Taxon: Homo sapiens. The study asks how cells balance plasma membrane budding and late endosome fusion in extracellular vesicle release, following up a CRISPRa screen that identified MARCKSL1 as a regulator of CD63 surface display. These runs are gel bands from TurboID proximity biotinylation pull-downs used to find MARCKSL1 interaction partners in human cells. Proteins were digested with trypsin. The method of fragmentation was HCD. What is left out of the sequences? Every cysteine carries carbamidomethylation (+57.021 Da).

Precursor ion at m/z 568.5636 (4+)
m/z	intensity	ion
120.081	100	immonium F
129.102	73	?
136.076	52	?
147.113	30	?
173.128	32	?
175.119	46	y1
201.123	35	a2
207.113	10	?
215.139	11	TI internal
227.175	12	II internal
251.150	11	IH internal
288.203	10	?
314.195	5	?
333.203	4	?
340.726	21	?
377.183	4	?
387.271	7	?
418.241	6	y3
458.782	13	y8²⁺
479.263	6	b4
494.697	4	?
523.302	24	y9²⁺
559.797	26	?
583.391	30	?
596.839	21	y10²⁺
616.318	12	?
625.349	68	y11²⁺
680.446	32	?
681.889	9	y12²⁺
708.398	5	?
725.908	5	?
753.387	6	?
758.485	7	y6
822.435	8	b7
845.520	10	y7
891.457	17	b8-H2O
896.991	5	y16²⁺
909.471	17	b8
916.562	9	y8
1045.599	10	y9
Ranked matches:
- DIIHTIESLGFEASLVKKDR (firm)
Modified residues: none
Formula: C101H167N27O32
Bond coverage: 11 of 19
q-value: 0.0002
From protein: Copper-transporting ATPase 1 (ATP7A, Q04656)
Taxon: Homo sapiens
Stretches of unproven order: D1-H4, T5-E7, L15-K17, K18-D19